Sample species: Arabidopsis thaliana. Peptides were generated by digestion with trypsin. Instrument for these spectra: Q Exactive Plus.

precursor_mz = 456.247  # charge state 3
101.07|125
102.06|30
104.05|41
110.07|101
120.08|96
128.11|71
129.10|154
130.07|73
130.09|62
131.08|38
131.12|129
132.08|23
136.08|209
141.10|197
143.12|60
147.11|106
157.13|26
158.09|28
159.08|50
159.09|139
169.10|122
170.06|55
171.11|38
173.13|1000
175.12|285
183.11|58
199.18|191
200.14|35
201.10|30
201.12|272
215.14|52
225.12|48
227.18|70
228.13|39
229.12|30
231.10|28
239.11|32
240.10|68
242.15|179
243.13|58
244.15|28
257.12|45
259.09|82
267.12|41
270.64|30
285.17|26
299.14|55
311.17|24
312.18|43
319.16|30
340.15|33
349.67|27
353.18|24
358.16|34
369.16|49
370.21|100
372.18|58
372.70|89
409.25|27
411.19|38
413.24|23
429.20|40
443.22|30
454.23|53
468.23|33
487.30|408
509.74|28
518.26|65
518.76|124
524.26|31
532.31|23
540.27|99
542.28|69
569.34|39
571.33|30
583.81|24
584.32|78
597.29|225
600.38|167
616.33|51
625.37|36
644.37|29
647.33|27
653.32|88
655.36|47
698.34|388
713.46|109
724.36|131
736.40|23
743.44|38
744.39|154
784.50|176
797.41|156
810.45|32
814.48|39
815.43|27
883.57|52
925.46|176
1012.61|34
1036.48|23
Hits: {"SILQQVTGPMHR": "99%"}
PTMs: none; Chemical formula: C58H99N19O17S; Theoretical neutral mass: 1365.7187 Da; Share of listed intensity explained: 38%; Bonds covered: 9 of 11; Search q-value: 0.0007; Neutral mass: 1365.719 Da
Assigned peaks: 173.13 = a2 | 698.34 = y6 | 175.12 = y1 | 201.12 = b2 | 597.29 = y5 | 925.46 = y8 | 797.41 = y7 | 101.07 = immonium Q | 110.07 = immonium H | 370.21 = internal LQQ | 540.27 = y4 | 518.26 = y9-H2O++ | 183.11 = b2-H2O | 454.23 = y8-H2O++ | 312.18 = y2 | 104.05 = immonium M | 443.22 = y3 | 270.64 = y4++ | 158.09 = y1-NH3 | 349.67 = y6++ | 583.81 = y10++